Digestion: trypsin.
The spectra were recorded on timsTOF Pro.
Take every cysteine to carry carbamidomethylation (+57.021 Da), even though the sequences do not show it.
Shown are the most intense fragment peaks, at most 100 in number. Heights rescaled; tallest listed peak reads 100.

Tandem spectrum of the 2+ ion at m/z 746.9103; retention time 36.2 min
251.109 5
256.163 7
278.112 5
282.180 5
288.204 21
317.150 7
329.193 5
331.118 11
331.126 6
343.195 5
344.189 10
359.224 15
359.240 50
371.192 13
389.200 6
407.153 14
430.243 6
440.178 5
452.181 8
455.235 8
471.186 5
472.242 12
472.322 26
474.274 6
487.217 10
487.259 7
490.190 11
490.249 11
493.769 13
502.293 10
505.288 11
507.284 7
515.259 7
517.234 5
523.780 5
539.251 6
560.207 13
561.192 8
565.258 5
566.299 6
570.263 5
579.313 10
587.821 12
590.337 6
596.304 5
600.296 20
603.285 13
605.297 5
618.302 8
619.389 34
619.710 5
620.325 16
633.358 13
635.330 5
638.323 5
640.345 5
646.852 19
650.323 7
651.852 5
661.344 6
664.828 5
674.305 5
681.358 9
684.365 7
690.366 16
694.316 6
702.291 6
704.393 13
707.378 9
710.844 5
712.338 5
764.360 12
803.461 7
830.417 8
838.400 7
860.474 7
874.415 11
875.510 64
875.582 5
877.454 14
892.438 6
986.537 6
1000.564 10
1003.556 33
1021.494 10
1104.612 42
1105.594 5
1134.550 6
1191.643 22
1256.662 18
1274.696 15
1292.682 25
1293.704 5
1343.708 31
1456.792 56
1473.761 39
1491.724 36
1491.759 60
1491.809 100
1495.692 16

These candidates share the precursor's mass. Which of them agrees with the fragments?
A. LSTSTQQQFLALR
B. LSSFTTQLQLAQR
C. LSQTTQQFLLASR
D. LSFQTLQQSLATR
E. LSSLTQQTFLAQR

Best fit: A
Tally of matched b and y ions: 17 for A, 3 for B, 3 for C, 3 for D and 4 for E.

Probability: 99%
Assigned peaks: {"y7+": 875.510, "y3+": 359.240, "y9+": 1104.612, "y5+": 619.389, "y8+": 1003.556, "y4+": 472.322, "y11+": 1292.682, "y10+": 1191.643, "y2+": 288.204, "b6-H2O+": 600.296, "y11++": 646.852, "y12++": 690.366, "y11-H2O+": 1274.696, "b4-H2O+": 371.192, "y8-NH3++": 493.769, "y10-NH3++": 587.821, "b5-H2O+": 472.242, "b8+": 874.415, "b5+": 490.249, "b9+": 1021.494, "y8++": 502.293, "y12-H2O++": 681.358, "b6+": 618.302, "y8-NH3+": 986.537, "b4+": 389.200}